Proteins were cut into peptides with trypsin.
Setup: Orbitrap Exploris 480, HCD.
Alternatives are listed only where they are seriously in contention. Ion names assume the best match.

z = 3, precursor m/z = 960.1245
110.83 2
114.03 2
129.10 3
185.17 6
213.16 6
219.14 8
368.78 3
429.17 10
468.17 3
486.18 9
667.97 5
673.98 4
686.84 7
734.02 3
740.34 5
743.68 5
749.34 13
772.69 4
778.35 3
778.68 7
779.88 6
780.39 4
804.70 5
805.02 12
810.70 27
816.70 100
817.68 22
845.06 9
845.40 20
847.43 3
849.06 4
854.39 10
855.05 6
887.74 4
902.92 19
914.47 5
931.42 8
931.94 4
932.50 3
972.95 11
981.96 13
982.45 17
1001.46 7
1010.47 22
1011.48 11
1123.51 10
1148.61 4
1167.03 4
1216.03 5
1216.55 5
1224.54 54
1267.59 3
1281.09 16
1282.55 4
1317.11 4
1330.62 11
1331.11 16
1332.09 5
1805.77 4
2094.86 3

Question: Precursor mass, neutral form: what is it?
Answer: The calculation (m/z − 1.00728) × 3 returns 2877.352 Da.

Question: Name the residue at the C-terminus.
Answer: Serine (S)

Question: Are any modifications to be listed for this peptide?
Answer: No reportable modification.

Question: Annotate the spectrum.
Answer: 219.14 = y2, 914.47 = b8, 1148.61 = b10, 686.84 = b12^2, 779.88 = b13^2, 845.40 = b14^2, 902.92 = b15^2, 931.42 = b16^2, 981.96 = b17^2, 1010.47 = b18^2, 1123.51 = b20^2, 1167.03 = b21^2, 1224.54 = b22^2, 1281.09 = b23^2, 1330.62 = b24^2, 1331.11 = y24-17^2, 972.95 = b17-18^2, 1001.46 = b18-18^2, 1216.03 = b22-17^2, 429.17 = internal-PESD

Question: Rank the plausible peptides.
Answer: SIRETVNNPHSHWMDGTGPESDIVIS
Estimated probability: 99%

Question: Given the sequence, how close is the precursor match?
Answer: The theoretical value, m/z 960.1190, yields a relative error of +5.7 ppm.